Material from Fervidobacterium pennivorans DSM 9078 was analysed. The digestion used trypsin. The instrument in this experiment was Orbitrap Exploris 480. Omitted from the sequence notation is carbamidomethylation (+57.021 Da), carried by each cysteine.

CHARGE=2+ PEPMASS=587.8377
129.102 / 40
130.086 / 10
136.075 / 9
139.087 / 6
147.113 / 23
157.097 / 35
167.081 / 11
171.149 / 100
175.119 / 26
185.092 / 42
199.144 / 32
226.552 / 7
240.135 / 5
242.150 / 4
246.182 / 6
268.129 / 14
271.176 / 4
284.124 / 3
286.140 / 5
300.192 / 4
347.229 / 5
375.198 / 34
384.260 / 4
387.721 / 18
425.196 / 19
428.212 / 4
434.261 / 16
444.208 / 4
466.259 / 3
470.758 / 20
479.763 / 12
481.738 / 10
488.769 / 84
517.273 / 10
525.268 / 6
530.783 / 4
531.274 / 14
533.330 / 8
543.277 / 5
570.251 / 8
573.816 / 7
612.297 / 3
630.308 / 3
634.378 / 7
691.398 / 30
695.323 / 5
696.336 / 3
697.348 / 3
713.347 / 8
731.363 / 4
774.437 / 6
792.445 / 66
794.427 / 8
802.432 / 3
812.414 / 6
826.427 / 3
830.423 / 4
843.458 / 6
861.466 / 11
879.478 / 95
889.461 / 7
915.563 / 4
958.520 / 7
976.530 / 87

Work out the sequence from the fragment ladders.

From precursor m/z 587.8377 and charge 2+, the neutral mass comes to 1173.661 Da.

y series from the C-terminal end, starting value H2O + H+ (19.018):
y1 147.113: +128.095 = K
y2 246.182: +99.069 = V
y3 347.229: +101.047 = T
y4 434.261: +87.032 = S
y5 533.330: +99.069 = V
y6 634.378: +101.048 = T
y7 691.398: +57.020 = G
y8 792.445: +101.047 = T
y9 879.478: +87.033 = S
y10 976.530: +97.052 = P
The last y ion falls 198.14 short of MH+, which corresponds to perhaps V + V

From these steps alone: (198.14 Da)PSTGTVSTVK.

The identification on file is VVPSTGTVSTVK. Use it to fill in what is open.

198.14 Da is VV, whose residues add up to 198.137.
The whole peptide comes to 1173.661 Da, against 1173.661 measured.

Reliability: 0.99
Labelled peaks:
y1-H2O+ 129.102
y1-NH3+ 130.086
y1+ 147.113
int. PS-CO 157.097
int. PS-H2O 167.081
a2+ 171.149
int. PS 185.092
b2+ 199.144
y2+ 246.182
int. PST-H2O 268.129
int. PST 286.140
y3+ 347.229
y8-H2O++ 387.721
y4+ 434.261
int. PSTGT 444.208
y10-H2O++ 479.763
y10++ 488.769
y5+ 533.330
int. PSTGTV 543.277
y6+ 634.378
y7+ 691.398
y8-H2O+ 774.437
y8+ 792.445
y9-H2O+ 861.466
y9+ 879.478
y10-H2O+ 958.520
y10+ 976.530